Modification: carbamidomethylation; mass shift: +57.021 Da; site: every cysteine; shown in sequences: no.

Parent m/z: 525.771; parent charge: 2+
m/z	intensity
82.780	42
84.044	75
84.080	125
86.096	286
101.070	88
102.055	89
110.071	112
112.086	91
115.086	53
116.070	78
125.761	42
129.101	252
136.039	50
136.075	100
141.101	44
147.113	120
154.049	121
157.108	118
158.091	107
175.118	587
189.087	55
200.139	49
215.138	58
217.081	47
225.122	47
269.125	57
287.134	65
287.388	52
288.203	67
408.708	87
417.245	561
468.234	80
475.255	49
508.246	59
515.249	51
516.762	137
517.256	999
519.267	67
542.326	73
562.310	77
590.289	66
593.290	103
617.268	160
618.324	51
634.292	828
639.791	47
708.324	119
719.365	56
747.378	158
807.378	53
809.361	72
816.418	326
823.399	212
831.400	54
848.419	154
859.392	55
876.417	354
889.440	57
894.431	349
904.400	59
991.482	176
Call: RAYQDLER
Posterior probability: 0.99
Elemental formula: C44H71N15O15
From protein: Transcription elongation factor SPT6 (SPT6, S8ESH5)
Position in protein: 2245-2252
Order taken from the database: Y3-Q4
Assignments: 84.044 is immonium E-H2O, 86.096 is immonium L/I, 101.070 is immonium Q, 102.055 is immonium E, 112.086 is immonium R-NH3, 136.075 is immonium Y, 157.108 is y1-H2O, 158.091 is y1-NH3, 175.118 is y1, 287.134 is y2-NH3, 417.245 is y3, 515.249 is y4-NH3, 516.762 is precursor-H2O^2+, 517.256 is precursor-NH3^2+, 519.267 is b4, 617.268 is b5-NH3, 634.292 is b5, 747.378 is b6, 823.399 is y6, 848.419 is a7, 859.392 is b7-NH3, 876.417 is b7, 894.431 is y7

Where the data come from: Sample from Toxoplasma gondii ME49. Conditions of this sample: strain: ME49; extract: in-gel tryptic digest. Enzyme used for proteolysis: trypsin. The instrument in this experiment was Orbitrap Eclipse.